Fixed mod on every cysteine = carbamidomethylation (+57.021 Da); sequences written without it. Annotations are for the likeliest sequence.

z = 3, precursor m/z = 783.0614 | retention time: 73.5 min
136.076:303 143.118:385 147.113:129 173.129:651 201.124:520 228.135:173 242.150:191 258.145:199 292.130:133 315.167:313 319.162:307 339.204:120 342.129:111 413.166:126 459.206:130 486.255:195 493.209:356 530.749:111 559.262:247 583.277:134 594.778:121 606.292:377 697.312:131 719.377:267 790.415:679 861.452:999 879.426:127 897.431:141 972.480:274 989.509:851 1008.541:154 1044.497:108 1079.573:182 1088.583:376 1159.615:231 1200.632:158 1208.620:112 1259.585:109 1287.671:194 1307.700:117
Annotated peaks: 136.076 immonium Y, 173.129 a2, 201.124 b2, 315.167 b3, 486.255 y10-H2O++, 606.292 y6, 719.377 y7, 790.415 y8, 861.452 y9, 879.426 b9-H2O, 897.431 b9, 972.480 y10-NH3, 989.509 y10, 1088.583 y11, 1159.615 y12, 1259.585 b13, 1287.671 y14
Sequences that fit:
1) SINPDEAVAYGAAVQAAILSGDKS, probability 0.90
Modifications: none; Calculated mass: 2346.1703 Da; Cleavages seen: 11 of 23; Measured neutral mass: 2346.162 Da; Order taken from the database: S1-I2, P4-A9, G11-A12, L19-S24

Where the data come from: The sample originates from Homo sapiens. Experimental condition: clinical group: histologically normal; time: adult; material: heart; extract: SDS-PAGE gel protein fractionation; method: gel fractionation, LTQ Orbitrap Velos; fraction: 12. Fragment ions were generated by HCD.